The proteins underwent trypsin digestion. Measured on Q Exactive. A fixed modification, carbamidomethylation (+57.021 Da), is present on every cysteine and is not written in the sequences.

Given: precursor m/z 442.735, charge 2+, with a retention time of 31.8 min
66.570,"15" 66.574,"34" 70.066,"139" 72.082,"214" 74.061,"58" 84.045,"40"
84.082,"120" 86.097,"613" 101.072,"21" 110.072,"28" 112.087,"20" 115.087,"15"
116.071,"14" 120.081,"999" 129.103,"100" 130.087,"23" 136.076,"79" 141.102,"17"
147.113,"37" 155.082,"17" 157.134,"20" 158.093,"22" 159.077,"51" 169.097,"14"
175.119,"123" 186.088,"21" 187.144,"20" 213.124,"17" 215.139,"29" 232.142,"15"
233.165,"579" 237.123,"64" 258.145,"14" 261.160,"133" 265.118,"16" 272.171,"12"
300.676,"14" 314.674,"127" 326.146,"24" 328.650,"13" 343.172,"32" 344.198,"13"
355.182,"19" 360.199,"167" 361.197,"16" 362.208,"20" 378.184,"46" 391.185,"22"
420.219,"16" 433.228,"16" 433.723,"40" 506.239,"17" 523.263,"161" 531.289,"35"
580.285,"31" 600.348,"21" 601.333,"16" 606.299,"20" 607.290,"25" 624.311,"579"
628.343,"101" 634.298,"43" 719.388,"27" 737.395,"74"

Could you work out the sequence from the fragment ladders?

Precursor: m/z 442.735; charge: 2+; neutral mass: 883.455 Da.

The y ions, taken from the C-terminus, build up from water plus a proton (19.018):
y1 175.119: +156.101 = R
y3 360.199: +185.080 = a mass that would fit A + N, or G + Q
y4 523.263: +163.064 = Y
y5 624.311: +101.048 = T
y6 737.395: +113.084 = L/I
Remainder from the last y ion to MH+: 147.07 = F

Take a proton (1.007) as the start and read the b series from the N-terminus:
b2 261.160: +260.153 = a mass that would fit F + L/I
b3 362.208: +101.048 = T

Together the steps give FLTY{185.080}R, with each open stretch written as its mass. Leu and Ile weigh the same, so both are written L.

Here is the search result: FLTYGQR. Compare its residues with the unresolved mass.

- GQ: calculated 185.080, observed 185.080
Calculated mass 883.455 Da; observed 883.455 Da.

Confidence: 99%
Labelled peaks: 74.061 immonium T; 84.045 immonium Q-NH3; 86.097 immonium L/I; 101.072 immonium Q; 112.087 immonium R-NH3; 120.081 immonium F; 136.076 immonium Y; 158.093 y1-NH3; 175.119 y1; 186.088 int GQ; 187.144 int LT-CO; 215.139 int LT; 233.165 a2; 237.123 int TY-CO; 261.160 b2; 265.118 int TY; 343.172 y3-NH3; 344.198 b3-H2O; 360.199 y3; 362.208 b3; 506.239 y4-NH3; 523.263 y4; 606.299 y5-H2O; 607.290 y5-NH3; 624.311 y5; 719.388 y6-H2O; 737.395 y6